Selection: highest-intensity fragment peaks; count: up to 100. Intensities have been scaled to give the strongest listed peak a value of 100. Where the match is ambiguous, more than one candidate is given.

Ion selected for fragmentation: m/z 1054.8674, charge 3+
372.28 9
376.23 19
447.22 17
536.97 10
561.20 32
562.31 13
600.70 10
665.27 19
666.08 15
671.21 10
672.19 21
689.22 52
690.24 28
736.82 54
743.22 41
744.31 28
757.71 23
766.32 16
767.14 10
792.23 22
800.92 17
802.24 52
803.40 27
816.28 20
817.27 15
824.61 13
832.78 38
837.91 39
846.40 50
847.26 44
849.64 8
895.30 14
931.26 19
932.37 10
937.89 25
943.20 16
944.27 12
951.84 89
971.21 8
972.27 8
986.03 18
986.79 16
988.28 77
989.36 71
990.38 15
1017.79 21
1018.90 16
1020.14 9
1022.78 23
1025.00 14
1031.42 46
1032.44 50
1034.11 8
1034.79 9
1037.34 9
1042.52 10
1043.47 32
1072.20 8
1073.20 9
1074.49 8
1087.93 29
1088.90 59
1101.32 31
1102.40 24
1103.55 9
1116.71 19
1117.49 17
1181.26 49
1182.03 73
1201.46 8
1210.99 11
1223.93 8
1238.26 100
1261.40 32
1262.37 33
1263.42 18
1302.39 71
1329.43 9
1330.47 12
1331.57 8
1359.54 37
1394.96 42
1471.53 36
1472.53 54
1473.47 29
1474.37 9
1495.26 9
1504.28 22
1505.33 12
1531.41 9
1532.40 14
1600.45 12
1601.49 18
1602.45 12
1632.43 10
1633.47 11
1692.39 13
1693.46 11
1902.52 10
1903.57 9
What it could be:
  [+229.1629]-LREDAEEQETTC[+57.0215]PIC[+57.0215]LGEIQNAK[+229.1629] - 99%
Formula: C126[13C]8H222N34[15N]2O47S2
Calculated monoisotopic mass: 3161.5739 Da
From protein: Probable E3 ubiquitin-protein ligase DTX3 (Dtx3, Q80V91)
Measured neutral mass: 3161.580 Da
Residues whose order the peaks leave open: L1-D4, A5-E6, P13-I14, A22-K23
Marked peaks: 372.28 (b4++); 447.22 (y2); 561.20 (y3); 562.31 (y3 13C); 600.70 (b8++); 665.27 (b9++); 671.21 (y4-H2O); 672.19 (y4-NH3); 689.22 (y4); 690.24 (y4 13C); 736.82 (y11++); 743.22 (b4); 766.32 (b11++); 802.24 (y5); 803.40 (y5 13C); 816.28 (y12++); 846.40 (b12++); 931.26 (y6); 932.37 (y6 13C); 943.20 (b6); 951.84 (b14++); 971.21 (y7-NH3); 988.28 (y7); 1031.42 (b15++); 1072.20 (b7); 1087.93 (b16++); 1101.32 (y8); 1102.40 (y8 13C); 1181.26 (b18++); 1201.46 (y19-H2O++); 1261.40 (y9); 1329.43 (b9); 1471.53 (y11); 1531.41 (b11)

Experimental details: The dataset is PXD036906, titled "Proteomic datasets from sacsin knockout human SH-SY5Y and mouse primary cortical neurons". Species: Mus musculus. The proteins had been digested by trypsin. The experiment used CID for fragmentation. MS2 resolution: low (0.5 m/z tolerance).